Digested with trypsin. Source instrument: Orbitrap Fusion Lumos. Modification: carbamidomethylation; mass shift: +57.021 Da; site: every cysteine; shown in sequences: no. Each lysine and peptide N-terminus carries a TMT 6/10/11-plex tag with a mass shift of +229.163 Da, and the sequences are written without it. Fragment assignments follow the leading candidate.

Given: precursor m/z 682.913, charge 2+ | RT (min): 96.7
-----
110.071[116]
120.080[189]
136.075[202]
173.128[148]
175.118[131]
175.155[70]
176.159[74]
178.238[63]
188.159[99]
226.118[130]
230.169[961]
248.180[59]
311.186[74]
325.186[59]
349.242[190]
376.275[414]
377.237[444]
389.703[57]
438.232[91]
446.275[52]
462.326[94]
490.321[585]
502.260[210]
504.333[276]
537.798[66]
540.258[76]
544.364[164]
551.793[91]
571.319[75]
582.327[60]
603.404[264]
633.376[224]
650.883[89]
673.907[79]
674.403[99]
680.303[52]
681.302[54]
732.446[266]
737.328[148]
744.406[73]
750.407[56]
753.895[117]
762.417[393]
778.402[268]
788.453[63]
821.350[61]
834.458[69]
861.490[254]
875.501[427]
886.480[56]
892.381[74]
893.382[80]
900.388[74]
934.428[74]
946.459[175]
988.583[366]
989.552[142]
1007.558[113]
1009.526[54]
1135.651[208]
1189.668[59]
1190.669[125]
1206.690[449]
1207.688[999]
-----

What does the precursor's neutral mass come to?
In daltons, 1363.811, from (m/z − 1.00728) × 2.

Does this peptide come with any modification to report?
No, there is none to report.

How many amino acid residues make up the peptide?
Residues: 7.

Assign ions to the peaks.
mz,ion
120.080,Imm-F
230.169,cleaved tag
349.242,a1
376.275,y1
377.237,b1
462.326,a2
490.321,b2
504.333,y2
603.404,b3
633.376,y3
673.907,prec-H2O++
674.403,prec-NH3++
732.446,b4
744.406,y4-H2O
762.417,y4
861.490,b5
875.501,y5
988.583,y6
989.552,b6

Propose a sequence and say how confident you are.
1. FLIEEQK 0.99